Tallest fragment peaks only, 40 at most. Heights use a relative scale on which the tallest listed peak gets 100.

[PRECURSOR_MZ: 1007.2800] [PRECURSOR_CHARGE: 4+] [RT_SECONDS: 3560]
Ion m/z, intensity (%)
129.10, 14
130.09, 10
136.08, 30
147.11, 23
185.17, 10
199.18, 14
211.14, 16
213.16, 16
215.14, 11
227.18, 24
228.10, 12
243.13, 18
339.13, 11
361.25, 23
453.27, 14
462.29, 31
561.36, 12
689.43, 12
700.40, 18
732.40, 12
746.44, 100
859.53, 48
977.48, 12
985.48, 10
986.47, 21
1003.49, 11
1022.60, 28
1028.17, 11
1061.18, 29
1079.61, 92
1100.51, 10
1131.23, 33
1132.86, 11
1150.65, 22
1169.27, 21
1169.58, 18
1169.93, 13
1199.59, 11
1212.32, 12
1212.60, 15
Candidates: {"LDNRAARNHVNRMC(cam)LAADVPLIESGTAGYLGQVTTIK picked at isotope +1": "85%"}
PTMs: carbamidomethylation on C14; Formula: C171H286N54O54S2; Theoretical neutral mass: 4024.0735 Da; Matched intensity: 63%; Bonds covered: 10 of 36; Species: Homo sapiens; Order not fixed by the main ion series: L1-T26, T35-I36
Fragment annotation: y1-H2O = 129.10, y1-NH3 = 130.09, imm. Y = 136.08, y1 = 147.11, internal LI-CO = 199.18, internal PL = 211.14, internal TI = 215.14, internal LI = 227.18, internal IE = 243.13, y3 = 361.25, internal PLIE = 453.27, y4 = 462.29, y5 = 561.36, y6 = 689.43, y7 = 746.44, y8 = 859.53, y9 = 1022.60, y10 = 1079.61, y11 = 1150.65

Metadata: Sample species: Homo sapiens. Fragmentation type: HCD.